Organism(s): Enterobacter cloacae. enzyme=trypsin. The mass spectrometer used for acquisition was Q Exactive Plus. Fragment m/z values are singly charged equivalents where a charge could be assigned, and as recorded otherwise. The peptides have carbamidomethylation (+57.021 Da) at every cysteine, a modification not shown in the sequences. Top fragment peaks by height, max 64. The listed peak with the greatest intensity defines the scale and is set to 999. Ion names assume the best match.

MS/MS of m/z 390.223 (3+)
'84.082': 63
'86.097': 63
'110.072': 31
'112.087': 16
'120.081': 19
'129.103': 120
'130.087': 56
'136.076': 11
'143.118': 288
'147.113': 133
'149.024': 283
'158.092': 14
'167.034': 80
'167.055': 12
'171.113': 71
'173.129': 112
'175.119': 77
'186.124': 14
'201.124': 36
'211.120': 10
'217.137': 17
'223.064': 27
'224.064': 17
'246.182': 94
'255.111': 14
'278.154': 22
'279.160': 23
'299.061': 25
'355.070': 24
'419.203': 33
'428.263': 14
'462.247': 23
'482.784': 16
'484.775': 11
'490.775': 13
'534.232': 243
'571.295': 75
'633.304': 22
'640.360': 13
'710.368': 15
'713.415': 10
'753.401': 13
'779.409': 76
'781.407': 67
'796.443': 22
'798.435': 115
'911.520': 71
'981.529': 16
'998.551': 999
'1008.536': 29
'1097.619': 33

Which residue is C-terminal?
Arginine, symbol R.

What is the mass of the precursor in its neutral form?
1167.647 Da; that is (m/z − 1.00728) times 3.

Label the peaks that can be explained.
ion	m/z
y1 +R	175.119
y5	571.295
y7 +AR	798.435
y8 +I	911.520
y9 +S	998.551
y10 +V	1097.619
b2 +AV	171.113
y1-NH3	158.092
y6-NH3	710.368
y7-NH3	781.407
y9-NH3	981.529
y9-H2O^2+	490.775
a2	143.118
internal-SI-CO	173.129
internal-SI	201.124
internal-SIAR	428.263
imm L/I	86.097
imm R-NH3	112.087

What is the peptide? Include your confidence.
AVSIARPNNAR
Probability correct: 99%

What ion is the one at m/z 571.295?
The peak at m/z 571.295 comes from y5, that is, the last 5 residues (PNNAR), charge 1+.

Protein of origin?
Universal stress protein (TUM16652_37180, A0ABD0BXY0), residues 23 to 33 (other genes whose proteins hold it: 2).

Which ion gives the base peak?
The peak at m/z 998.551 is y9: the last 9 residues (SIARPNNAR), charge 1+.